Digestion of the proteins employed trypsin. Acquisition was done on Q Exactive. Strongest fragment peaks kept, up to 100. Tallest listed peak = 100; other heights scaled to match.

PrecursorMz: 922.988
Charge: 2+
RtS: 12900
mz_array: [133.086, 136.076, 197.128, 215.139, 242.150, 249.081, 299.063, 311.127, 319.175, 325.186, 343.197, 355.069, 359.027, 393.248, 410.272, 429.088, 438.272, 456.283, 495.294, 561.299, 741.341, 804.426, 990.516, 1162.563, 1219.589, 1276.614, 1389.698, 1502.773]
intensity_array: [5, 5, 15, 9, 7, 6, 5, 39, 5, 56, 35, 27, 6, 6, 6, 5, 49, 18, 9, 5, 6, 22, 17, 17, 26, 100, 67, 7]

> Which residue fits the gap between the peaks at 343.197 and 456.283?
The gap comes to 113.086. The residue that fits is leucine or isoleucine (L/I), residue mass 113.084.

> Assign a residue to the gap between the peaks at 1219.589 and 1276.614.
That is a gap of 57.025, so it matches glycine (G) (residue mass 57.021).

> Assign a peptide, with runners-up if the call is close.
GAITIIGGGDSVAATELSGR
Confidence: 99%

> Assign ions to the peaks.
* 1276.614 = y14+
* 1389.698 = y15+
* 325.186 = b4-H2O+
* 438.272 = b5-H2O+
* 343.197 = b4+
* 1219.589 = y13+
* 804.426 = y8+
* 456.283 = b5+
* 990.516 = y10+
* 1162.563 = y12+
* 197.128 = internal-IT-H2O
* 215.139 = internal-IT
* 242.150 = b3+
* 1502.773 = y16+
* 561.299 = y5+
* 319.175 = y3+

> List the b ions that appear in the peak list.
b3, b4 and b5.